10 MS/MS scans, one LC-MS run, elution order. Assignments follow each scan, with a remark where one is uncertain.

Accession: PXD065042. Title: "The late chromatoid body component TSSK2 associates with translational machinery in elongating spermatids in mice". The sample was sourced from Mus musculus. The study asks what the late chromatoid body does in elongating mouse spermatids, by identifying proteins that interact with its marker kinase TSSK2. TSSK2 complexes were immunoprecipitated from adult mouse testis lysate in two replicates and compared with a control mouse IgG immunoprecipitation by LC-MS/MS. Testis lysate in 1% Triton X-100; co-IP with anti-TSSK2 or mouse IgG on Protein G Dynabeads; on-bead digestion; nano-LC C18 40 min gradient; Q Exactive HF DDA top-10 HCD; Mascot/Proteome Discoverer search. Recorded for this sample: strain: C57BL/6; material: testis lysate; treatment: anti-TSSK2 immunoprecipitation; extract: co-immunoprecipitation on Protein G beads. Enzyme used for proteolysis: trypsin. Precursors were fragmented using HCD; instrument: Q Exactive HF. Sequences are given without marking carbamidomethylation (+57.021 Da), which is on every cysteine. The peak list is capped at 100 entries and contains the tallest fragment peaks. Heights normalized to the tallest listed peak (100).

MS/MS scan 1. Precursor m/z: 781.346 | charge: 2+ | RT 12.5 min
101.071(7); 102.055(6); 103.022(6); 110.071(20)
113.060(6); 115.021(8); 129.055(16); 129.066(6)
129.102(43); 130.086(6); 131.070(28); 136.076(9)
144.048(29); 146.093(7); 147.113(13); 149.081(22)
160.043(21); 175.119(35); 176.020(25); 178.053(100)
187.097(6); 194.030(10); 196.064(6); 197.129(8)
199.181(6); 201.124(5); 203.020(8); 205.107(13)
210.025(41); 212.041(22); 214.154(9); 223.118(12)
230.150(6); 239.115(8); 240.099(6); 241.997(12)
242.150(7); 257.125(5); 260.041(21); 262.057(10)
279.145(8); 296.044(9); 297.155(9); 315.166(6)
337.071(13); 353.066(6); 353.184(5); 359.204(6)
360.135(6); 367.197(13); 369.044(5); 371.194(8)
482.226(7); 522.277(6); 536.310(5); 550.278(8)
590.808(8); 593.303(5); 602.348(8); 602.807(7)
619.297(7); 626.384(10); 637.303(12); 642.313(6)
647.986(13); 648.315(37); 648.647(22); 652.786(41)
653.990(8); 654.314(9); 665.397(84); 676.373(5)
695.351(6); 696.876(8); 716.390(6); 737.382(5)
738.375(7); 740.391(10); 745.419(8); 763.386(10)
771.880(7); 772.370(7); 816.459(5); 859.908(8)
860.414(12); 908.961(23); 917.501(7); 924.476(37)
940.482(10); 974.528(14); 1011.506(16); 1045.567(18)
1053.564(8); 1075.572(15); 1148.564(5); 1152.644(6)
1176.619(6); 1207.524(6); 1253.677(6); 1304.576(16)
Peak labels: {"175.119": "y1", "359.204": "y3", "593.303": "y5", "1207.524": "y11", "1304.576": "y12", "652.786": "y12^2", "257.125": "b2", "239.115": "b2-H2O", "240.099": "b2-NH3", "101.071": "a1", "102.055": "imm E"}
Putative IDs:
1. QQPPGNGECSFPSR picked at isotope +1, probability 55%
2. anything else, probability 45%
Precursor neutral mass: 1560.677 Da (M+1 peak)

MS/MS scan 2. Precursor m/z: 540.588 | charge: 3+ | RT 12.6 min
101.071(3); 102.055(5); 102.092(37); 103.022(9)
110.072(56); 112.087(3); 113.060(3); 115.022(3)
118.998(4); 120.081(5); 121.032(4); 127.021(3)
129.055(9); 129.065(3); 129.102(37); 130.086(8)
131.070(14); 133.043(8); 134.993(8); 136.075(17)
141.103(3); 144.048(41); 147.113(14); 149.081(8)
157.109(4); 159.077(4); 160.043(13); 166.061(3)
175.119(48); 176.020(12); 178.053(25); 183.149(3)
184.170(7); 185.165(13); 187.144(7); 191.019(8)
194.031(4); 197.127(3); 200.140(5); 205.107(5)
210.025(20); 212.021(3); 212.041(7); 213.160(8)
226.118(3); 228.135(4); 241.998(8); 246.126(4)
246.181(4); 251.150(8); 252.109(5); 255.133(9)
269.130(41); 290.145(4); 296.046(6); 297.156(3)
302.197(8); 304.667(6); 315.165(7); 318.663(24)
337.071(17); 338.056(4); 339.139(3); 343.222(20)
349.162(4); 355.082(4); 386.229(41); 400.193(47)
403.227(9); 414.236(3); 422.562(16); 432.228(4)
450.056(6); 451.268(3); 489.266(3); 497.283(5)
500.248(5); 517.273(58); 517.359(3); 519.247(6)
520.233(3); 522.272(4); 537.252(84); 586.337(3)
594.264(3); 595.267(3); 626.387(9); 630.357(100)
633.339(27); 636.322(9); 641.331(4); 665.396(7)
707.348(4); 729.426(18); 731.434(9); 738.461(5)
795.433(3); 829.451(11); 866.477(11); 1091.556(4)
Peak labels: none made
Putative IDs: no confident match
Precursor neutral mass: 1618.742 Da

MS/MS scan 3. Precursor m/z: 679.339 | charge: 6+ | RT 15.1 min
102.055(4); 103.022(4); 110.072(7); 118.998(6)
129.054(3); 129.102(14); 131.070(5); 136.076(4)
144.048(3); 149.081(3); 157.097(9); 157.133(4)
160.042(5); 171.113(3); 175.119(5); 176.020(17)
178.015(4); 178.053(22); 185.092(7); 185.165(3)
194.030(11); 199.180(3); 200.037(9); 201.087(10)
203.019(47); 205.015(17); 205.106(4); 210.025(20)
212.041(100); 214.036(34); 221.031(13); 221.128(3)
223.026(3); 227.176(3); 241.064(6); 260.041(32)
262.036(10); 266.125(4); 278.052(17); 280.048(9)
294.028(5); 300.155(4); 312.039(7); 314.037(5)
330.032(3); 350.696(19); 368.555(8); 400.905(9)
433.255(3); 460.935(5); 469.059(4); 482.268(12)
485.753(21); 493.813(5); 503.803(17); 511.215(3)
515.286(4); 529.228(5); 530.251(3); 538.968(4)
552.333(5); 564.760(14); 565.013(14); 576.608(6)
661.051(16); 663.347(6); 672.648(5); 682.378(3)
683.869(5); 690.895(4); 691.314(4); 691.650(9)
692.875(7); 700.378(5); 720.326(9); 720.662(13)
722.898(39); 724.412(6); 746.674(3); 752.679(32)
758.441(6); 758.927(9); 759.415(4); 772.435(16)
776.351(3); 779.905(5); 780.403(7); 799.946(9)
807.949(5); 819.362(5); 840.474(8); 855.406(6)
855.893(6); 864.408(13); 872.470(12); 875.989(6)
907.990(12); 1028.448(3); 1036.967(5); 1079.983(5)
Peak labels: {"175.119": "y1", "700.378": "y6", "350.696": "y6^2", "864.408": "y16^2", "576.608": "y16^3", "691.314": "y20^3", "1079.983": "y21^2", "720.326": "y21^3", "752.679": "y22^3", "776.351": "y23^3", "819.362": "y24^3", "503.803": "b9^2", "552.333": "b10^2", "368.555": "b10^3", "400.905": "b11^3", "433.255": "b12^3", "722.898": "b13^2", "482.268": "b13^3", "772.435": "b14^2", "515.286": "b14^3", "807.949": "b15^2", "538.968": "b15^3", "872.470": "b16^2", "907.990": "b17^2", "682.378": "y6-H2O", "855.406": "y16-H2O^2", "855.893": "y16-NH3^2", "300.155": "int VAE", "529.228": "int PSGGTE", "102.055": "imm E", "691.650": "y20^3 iso1", "720.662": "y21^3 iso1"}
Putative IDs:
1. FIPRPRPAAPPPM[+15.9949]VAEAPSGGTEPGSEGERAEDSGQRPR picked at isotope +1, probability 80%
2. anything else, probability 20%
Precursor neutral mass: 4069.990 Da (M+1 peak)

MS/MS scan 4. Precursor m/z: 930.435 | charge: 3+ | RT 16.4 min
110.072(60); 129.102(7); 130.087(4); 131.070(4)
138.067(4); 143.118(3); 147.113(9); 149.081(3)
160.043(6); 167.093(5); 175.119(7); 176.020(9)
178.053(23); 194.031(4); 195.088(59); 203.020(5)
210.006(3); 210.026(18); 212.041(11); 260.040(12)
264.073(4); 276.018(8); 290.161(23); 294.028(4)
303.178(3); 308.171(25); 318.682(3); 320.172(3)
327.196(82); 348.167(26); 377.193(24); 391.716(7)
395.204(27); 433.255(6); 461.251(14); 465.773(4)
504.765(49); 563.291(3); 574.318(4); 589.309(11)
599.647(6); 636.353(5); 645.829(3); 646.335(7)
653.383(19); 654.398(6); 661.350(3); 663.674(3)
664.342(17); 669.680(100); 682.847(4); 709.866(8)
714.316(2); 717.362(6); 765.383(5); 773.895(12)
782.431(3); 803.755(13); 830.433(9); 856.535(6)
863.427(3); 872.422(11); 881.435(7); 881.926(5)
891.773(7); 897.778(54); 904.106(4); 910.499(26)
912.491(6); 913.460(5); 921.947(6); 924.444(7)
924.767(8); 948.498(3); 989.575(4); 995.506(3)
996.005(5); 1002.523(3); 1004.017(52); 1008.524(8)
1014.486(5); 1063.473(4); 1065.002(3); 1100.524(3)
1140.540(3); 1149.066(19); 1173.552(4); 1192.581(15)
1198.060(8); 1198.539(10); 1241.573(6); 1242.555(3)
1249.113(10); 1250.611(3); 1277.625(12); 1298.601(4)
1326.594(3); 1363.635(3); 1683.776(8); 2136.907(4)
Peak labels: {"175.119": "y1", "303.178": "y2", "653.383": "y5", "327.196": "y5^2", "782.431": "y6", "391.716": "y6^2", "1008.524": "y8", "504.765": "y8^2", "1063.473": "y19^2", "1198.060": "y22^2", "1241.573": "y23^2", "195.088": "b2", "308.171": "b3", "395.204": "b4", "563.291": "b6", "664.342": "b7", "1002.523": "b10", "1363.635": "b14", "2136.907": "b21", "636.353": "y5-NH3", "318.682": "y5-NH3^2", "1014.486": "y19-H3PO4^2", "1065.002": "y20-H3PO4^2", "1100.524": "y21-H3PO4^2", "1149.066": "y22-H3PO4^2", "1192.581": "y23-H3PO4^2", "1249.113": "y24-H3PO4^2", "1277.625": "y25-H3PO4^2", "290.161": "b3-H2O", "377.193": "b4-H2O", "646.335": "b7-H2O", "1683.776": "b18-H3PO4", "167.093": "a2", "897.778": "precursor-H3PO4^3", "924.767": "precursor-NH3^3", "110.072": "imm H"}
Putative IDs:
1. HGLSPATPIQGCSGPPGS[+79.9663]PEEPPRQR, probability 95%
Modifications: phosphorylation on S18
Bonds covered: 12 of 25
Taxon: Mus musculus
Precursor neutral mass: 2788.283 Da

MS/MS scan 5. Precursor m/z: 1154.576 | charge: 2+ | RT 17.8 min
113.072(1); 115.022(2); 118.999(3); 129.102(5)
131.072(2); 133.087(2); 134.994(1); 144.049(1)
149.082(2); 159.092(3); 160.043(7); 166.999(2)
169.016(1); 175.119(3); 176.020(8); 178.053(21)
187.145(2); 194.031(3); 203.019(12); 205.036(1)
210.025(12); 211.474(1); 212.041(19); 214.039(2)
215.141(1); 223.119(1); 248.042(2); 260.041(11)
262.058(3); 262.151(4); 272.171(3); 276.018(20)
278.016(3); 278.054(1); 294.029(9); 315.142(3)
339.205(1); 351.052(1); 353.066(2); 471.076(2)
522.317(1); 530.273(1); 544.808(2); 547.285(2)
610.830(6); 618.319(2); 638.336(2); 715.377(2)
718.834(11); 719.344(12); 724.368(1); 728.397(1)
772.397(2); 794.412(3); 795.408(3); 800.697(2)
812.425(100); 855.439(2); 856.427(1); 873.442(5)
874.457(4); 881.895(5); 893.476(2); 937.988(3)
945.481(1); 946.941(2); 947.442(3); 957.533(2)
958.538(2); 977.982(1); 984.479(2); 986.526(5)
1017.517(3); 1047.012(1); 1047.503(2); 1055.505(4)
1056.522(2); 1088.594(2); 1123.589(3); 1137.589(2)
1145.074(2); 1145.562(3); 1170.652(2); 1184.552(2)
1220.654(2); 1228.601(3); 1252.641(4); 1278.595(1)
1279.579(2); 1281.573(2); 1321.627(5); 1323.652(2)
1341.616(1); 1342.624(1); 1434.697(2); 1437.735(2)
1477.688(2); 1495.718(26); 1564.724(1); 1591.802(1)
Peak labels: {"175.119": "y1", "262.151": "y2", "547.285": "y5", "618.319": "y6", "715.377": "y7", "812.425": "y8", "984.479": "y10", "1055.505": "y11", "1184.552": "y12", "1321.627": "y13", "1434.697": "y14", "1047.012": "y19^2", "215.141": "b2", "873.442": "b7", "986.526": "b8", "1123.589": "b9", "1252.641": "b10", "1323.652": "b11", "1495.718": "b13", "794.412": "y8-H2O", "795.408": "y8-NH3", "855.439": "b7-H2O", "856.427": "b7-NH3", "1477.688": "b13-H2O", "187.145": "a2", "958.538": "a8", "1145.074": "precursor-H2O^2", "1145.562": "precursor-NH3^2", "530.273": "int WQSK", "159.092": "imm W"}
Putative IDs:
1. TIWQSKEIHEAGDPPAGVESR picked at isotope +1, probability 99%
Modifications: none
Bonds covered: 12 of 20
Taxon: Mus musculus
Precursor neutral mass: 2307.137 Da (M+1 peak)

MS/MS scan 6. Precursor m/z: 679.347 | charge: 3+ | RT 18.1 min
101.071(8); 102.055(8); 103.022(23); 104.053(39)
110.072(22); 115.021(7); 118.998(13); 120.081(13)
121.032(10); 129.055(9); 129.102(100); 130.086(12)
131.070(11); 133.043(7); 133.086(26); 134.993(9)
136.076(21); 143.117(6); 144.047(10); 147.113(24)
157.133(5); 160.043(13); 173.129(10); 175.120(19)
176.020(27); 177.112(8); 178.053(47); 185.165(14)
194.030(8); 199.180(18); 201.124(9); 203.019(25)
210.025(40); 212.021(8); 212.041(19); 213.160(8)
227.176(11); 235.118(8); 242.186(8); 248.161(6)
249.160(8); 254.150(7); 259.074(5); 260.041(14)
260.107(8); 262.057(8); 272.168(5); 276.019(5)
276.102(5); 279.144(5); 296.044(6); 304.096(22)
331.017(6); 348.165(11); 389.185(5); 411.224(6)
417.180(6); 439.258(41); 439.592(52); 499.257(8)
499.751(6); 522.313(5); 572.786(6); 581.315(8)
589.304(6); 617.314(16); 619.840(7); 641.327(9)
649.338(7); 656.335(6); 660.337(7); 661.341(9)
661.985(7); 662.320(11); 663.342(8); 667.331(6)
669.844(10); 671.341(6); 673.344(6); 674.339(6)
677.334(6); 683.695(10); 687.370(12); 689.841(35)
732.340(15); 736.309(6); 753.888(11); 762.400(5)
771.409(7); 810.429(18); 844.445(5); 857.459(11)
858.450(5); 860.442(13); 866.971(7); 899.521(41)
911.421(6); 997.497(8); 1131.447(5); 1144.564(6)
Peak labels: {"175.120": "y1", "617.314": "y4", "732.340": "y5", "860.442": "y6", "997.497": "y7", "499.257": "y7^2", "1144.564": "y8", "572.786": "y8^2", "689.841": "y10^2", "753.888": "y11^2", "810.429": "y12^2", "866.971": "y13^2", "304.096": "b3", "417.180": "b4", "858.450": "y13-NH3^2", "276.102": "a3", "389.185": "a4", "673.344": "precursor-H2O^3", "101.071": "imm Q", "104.053": "imm M", "110.072": "imm H", "120.081": "imm F"}
Putative IDs:
1. N[+0.9840]GMILKPHFHKDWQQR, probability 98%
Modifications: deamidation on N1
Bonds covered: 10 of 15
Taxon: Mus musculus
Precursor neutral mass: 2035.019 Da

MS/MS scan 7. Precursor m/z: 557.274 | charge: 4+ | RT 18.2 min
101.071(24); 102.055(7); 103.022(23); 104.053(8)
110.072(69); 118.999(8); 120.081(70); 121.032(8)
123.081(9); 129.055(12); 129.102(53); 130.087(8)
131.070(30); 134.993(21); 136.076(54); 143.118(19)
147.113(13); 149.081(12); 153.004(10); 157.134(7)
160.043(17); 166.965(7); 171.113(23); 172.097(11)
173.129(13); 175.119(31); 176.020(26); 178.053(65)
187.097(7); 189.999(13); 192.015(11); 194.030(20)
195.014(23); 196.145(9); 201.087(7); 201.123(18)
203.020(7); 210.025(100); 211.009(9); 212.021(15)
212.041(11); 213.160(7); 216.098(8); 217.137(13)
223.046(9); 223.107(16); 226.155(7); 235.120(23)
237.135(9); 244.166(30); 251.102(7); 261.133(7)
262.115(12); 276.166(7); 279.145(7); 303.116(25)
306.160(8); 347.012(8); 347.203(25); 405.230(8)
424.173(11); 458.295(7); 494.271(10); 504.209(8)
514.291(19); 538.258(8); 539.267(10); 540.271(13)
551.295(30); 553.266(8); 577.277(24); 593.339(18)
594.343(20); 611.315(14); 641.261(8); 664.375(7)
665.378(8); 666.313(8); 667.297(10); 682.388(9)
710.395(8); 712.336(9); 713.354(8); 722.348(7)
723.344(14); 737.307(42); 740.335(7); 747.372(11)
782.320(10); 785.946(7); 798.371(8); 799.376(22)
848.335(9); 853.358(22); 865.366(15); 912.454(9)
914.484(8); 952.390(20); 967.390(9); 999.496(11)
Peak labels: {"175.119": "y1", "276.166": "y2", "347.203": "y3", "494.271": "y4", "551.295": "y5", "666.313": "y6", "723.344": "y7", "235.120": "b2", "641.261": "b6", "740.335": "b7", "712.336": "a7", "110.072": "imm H", "120.081": "imm F"}
Putative IDs:
1. HPGSFDVVHVKDANGN[+0.9840]GFATR, probability 90%
Modifications: deamidation on N16
Bonds covered: 10 of 20
Taxon: Mus musculus
Precursor neutral mass: 2225.067 Da

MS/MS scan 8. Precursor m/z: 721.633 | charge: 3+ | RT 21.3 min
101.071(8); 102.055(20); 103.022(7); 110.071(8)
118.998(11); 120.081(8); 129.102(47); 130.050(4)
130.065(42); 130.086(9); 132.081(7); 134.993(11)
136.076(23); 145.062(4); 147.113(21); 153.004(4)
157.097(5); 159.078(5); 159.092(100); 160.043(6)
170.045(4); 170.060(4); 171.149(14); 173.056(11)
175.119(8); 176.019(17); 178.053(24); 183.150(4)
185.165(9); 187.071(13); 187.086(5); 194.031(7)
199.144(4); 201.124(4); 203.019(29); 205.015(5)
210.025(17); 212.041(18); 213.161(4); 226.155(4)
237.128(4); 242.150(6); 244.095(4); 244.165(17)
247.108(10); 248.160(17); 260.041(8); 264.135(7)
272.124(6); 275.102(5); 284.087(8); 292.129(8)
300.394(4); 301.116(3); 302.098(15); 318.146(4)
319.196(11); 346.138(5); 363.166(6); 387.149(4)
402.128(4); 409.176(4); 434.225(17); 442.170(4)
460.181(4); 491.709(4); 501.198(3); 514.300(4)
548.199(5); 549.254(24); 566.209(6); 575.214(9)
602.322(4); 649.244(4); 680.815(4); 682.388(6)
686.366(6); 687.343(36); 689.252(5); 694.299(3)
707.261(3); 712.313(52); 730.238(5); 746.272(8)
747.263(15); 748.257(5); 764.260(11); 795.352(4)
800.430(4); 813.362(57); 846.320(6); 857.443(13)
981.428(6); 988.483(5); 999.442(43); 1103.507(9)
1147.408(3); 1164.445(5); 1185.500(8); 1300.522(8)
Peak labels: {"147.113": "y1", "248.160": "y2", "319.196": "y3", "434.225": "y4", "549.254": "y5", "712.313": "y6", "813.362": "y7", "999.442": "y8", "1185.500": "y10", "1300.522": "y11", "292.129": "b2", "363.166": "b3", "707.261": "b6", "1164.445": "b11", "129.102": "y1-H2O", "130.086": "y1-NH3", "694.299": "y6-H2O", "795.352": "y7-H2O", "981.428": "y8-H2O", "491.709": "y8-NH3^2", "275.102": "b2-NH3", "346.138": "b3-NH3", "460.181": "b4-NH3", "575.214": "b5-NH3", "689.252": "b6-H2O", "746.272": "b7-H2O", "747.263": "b7-NH3", "846.320": "b8-NH3", "1147.408": "b11-NH3", "101.071": "a1", "264.135": "a2", "145.062": "int N[+0.9840]G-CO", "157.097": "int GV", "159.078": "int GE-CO", "173.056": "int N[+0.9840]G", "187.071": "int GE", "272.124": "int N[+0.9840]GV", "284.087": "int DGE-H2O", "301.116": "int AND", "302.098": "int DGE", "387.149": "int DN[+0.9840]GV", "402.128": "int NDN[+0.9840]G", "102.055": "imm E", "136.076": "imm Y", "159.092": "imm W"}
Putative IDs:
1. QYANDN[+0.9840]GVDGEWTYDDATK, probability 85%
2. QYAN[+0.9840]DNGVDGEWTYDDATK, probability 10%
Modifications: deamidation on N6
Bonds covered: 13 of 18
Taxon: Streptococcus sp.
Precursor neutral mass: 2161.877 Da

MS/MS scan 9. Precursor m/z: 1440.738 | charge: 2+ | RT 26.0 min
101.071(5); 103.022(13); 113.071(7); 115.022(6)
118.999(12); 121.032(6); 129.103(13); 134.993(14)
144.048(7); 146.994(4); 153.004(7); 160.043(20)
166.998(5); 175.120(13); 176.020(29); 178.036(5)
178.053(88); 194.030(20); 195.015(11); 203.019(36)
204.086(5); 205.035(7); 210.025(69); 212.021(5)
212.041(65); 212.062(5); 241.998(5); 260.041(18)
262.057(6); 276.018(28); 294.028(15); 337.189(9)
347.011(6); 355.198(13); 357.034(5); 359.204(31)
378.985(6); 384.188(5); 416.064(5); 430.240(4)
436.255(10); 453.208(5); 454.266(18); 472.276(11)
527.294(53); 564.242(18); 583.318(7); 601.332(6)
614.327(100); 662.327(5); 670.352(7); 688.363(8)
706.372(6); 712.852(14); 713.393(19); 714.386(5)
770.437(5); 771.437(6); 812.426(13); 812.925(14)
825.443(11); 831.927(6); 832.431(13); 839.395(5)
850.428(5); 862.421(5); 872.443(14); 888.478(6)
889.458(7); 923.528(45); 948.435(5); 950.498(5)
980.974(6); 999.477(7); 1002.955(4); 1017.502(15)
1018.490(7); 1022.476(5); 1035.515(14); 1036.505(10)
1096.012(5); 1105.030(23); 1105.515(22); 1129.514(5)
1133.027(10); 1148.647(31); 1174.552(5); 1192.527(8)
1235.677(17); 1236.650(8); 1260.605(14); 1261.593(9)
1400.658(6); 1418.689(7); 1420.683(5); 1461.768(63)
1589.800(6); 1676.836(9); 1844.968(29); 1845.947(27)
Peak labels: {"175.120": "y1", "359.204": "y3", "430.240": "y4", "527.294": "y5", "614.327": "y6", "713.393": "y7", "923.528": "y9", "1148.647": "y11", "1235.677": "y12", "1461.768": "y14", "1589.800": "y15", "1676.836": "y16", "1844.968": "y18", "472.276": "b5", "706.372": "b7", "850.428": "b9", "1035.515": "b11", "1418.689": "b15", "355.198": "b4-H2O", "454.266": "b5-H2O", "601.332": "b6-H2O", "688.363": "b7-H2O", "832.431": "b9-H2O", "1017.502": "b11-H2O", "1018.490": "b11-NH3", "1400.658": "b15-H2O", "384.188": "int QPAS", "436.255": "int PQPL", "101.071": "imm Q"}
Putative IDs:
1. GLTTVFSGSGQPASQPESPQPLVSPAPSR picked at isotope +1, probability 99%
Modifications: none
Bonds covered: 16 of 28
Precursor neutral mass: 2879.461 Da (M+1 peak)

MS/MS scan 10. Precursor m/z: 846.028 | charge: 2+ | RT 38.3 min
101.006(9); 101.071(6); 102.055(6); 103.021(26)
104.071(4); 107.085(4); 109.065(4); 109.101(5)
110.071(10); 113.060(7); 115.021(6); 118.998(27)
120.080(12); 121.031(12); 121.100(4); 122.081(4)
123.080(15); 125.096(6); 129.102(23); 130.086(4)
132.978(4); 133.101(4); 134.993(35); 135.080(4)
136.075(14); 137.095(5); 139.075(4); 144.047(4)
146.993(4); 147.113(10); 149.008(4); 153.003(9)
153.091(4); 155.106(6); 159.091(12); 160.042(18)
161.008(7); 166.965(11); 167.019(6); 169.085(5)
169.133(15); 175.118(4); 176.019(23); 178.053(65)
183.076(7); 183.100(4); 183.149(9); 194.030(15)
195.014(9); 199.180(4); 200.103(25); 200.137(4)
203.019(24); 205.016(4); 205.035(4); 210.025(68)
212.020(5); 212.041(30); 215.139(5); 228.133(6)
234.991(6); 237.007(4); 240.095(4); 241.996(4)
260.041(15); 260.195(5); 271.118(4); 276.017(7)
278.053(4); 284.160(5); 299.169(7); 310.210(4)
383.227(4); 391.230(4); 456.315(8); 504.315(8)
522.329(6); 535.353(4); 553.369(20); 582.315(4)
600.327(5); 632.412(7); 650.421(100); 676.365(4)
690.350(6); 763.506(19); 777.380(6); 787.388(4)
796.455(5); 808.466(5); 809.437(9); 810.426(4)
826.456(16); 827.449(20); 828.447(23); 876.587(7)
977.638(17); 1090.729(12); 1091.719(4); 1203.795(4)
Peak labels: {"147.113": "y1", "260.195": "y2", "456.315": "y4", "553.369": "y5", "650.421": "y6", "763.506": "y7", "876.587": "y8", "977.638": "y9", "1090.729": "y10", "1203.795": "y11", "200.103": "b2", "299.169": "b3", "600.327": "b6", "129.102": "y1-H2O", "130.086": "y1-NH3", "183.076": "b2-NH3", "582.315": "b6-H2O", "796.455": "b8-H2O", "310.210": "int PVL", "391.230": "int PPPV", "504.315": "int PPPVL", "101.071": "imm Q"}
Putative IDs:
1. AQVSTLLTLLPPPVLK picked at isotope +1, probability 99%
Modifications: none
Bonds covered: 12 of 15
Taxon: Mus musculus
Precursor neutral mass: 1690.041 Da (M+1 peak)